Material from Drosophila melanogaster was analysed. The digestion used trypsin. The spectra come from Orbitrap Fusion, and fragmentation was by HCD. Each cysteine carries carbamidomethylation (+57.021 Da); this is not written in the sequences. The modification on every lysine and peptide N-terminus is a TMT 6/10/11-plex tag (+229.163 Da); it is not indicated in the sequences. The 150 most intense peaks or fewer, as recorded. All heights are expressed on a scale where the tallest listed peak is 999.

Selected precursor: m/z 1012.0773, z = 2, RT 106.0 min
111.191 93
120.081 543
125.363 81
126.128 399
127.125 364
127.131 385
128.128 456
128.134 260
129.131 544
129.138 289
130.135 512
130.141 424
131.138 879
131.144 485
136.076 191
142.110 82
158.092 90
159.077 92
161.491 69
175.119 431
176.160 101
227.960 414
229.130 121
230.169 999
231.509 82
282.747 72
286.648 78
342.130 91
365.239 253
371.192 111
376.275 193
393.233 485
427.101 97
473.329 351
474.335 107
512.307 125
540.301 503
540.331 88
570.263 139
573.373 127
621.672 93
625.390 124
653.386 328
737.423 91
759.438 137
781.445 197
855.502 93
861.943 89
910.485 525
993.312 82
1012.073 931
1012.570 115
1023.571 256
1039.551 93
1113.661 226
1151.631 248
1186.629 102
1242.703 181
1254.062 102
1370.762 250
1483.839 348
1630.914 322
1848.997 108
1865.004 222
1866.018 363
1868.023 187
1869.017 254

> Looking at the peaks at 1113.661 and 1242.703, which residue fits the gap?
Gap of 129.042 observed, consistent with residue mass 129.043 for glutamate (E).

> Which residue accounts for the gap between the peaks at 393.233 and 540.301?
Gap 147.068: phenylalanine (F), residue mass 147.068.

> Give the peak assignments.
175.119 y1 +R, 573.373 y5, 759.438 y7 +GE, 1113.661 y10 +IQL, 1242.703 y11 +E, 1370.762 y12 +Q, 1483.839 y13 +L, 1630.914 y14 +F, 393.233 b1 +Y, 540.301 b2 +F, 653.386 b3 +L, 781.445 b4 +Q, 910.485 b5 +E, 1023.571 b6 +I, 1151.631 b7 +Q, 158.092 y1-17, 229.130 y2-17, 365.239 a1, 512.307 a2, 625.390 a3, 1012.073 prec^2, 371.192 internal LQE, 120.081 immonium F, 136.076 immonium Y, 230.169 intact tag, 126.128 reporter, 127.125 reporter, 127.131 reporter, 128.128 reporter, 128.134 reporter, 129.131 reporter, 129.138 reporter, 130.135 reporter, 130.141 reporter, 131.138 reporter, 131.144 reporter, 1012.570 prec^2+i

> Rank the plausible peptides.
* YFLQEIQLGETLIAR [high]

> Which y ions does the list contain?
y1, y5, y7, y10, y11, y12, y13 and y14.

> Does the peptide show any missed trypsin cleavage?
None were missed.

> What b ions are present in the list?
b1, b2, b3, b4, b5, b6 and b7.

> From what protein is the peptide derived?
LD34461p (Tom20, Q95RF6), residues 70 to 84.